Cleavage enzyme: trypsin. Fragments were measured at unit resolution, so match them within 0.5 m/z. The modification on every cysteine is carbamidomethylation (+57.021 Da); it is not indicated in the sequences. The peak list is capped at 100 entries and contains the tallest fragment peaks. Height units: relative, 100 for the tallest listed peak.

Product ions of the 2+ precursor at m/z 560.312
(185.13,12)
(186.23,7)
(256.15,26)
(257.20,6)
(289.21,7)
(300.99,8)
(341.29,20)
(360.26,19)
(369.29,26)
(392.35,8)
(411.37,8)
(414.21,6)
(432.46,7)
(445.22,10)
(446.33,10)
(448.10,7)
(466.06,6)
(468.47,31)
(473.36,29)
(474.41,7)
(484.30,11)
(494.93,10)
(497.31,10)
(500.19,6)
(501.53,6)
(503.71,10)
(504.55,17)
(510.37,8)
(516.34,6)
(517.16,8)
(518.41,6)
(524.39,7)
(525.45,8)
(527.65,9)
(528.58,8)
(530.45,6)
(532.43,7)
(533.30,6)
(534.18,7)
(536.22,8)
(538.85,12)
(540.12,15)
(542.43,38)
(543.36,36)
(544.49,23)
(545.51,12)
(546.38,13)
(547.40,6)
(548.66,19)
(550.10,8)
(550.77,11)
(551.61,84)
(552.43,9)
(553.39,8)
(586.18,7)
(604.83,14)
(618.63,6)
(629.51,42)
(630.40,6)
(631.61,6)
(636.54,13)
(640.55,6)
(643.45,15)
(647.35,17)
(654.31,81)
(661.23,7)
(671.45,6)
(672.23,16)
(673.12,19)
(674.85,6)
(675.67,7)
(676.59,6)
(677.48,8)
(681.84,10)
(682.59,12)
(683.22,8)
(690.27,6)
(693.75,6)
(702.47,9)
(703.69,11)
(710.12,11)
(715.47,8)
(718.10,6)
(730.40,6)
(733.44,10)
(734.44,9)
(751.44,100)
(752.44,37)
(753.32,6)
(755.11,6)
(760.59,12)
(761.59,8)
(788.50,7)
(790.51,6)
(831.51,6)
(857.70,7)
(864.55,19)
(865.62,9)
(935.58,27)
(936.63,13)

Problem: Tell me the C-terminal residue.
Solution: Arginine, written R.

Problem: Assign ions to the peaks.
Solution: 289.21 y3 | 360.26 y4 | 473.36 y5 | 636.54 y6 | 751.44 y7 | 864.55 y8 | 935.58 y9 | 468.47 y9^2+ | 185.13 b2 | 256.15 b3 | 369.29 b4 | 484.30 b5 | 647.35 b6 | 760.59 b7 | 831.51 b8 | 733.44 y7-18 | 341.29 a4 | 551.61 precursor-18^2+ | 474.41 y5 iso1 | 752.44 y7 iso1 | 865.62 y8 iso1 | 936.63 y9 iso1

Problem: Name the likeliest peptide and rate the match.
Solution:
  IAALDYLAGGR - firm

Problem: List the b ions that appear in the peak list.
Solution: b2, b3, b4, b5, b6, b7 and b8.